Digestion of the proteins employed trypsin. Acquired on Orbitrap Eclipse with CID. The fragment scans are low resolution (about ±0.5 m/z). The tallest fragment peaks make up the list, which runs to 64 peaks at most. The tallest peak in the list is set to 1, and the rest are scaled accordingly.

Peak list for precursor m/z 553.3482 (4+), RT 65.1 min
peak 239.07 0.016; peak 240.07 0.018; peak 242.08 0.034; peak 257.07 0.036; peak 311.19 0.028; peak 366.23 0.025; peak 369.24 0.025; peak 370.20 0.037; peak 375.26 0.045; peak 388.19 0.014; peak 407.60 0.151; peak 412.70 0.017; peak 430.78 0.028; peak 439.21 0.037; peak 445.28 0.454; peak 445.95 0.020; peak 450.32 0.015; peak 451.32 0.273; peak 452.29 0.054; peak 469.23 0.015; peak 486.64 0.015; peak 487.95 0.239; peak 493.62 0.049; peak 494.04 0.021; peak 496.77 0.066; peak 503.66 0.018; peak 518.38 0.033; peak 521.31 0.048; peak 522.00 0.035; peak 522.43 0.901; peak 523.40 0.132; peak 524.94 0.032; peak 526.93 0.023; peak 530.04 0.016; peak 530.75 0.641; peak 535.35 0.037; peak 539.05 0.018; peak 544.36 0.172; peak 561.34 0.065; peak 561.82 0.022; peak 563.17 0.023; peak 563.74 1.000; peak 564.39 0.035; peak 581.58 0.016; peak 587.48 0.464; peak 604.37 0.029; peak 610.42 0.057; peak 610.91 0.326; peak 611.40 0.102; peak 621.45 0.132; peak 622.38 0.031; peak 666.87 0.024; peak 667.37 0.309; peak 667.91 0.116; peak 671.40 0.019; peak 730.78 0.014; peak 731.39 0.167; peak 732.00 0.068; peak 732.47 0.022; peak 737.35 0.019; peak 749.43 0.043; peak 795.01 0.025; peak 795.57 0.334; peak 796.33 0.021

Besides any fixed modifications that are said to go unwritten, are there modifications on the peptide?
Yes. Reportable: a TMTpro tag on the N-terminus, a TMTpro tag on K1 and a TMTpro tag on K12.

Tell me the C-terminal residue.
Lysine (K)

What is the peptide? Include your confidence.
  [TMTpro]-K[TMTpro]PSAEVLQQVAK[TMTpro] [99%]

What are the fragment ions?
522.43 y2 | 795.57 b9++ | 610.91 b6++ | 667.37 b7++ | 451.32 y1 | 731.39 b8++ or y4-H2O | 621.45 y3 | 523.40 y2 M+1 | 452.29 y1 M+1 | 749.43 y4 | 622.38 y3 M+1

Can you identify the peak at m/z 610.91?
The m/z 610.91 peak is b6++, meaning the first 6 residues (KPSAEV), charge 2+.

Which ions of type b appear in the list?
b6, b7 and b9.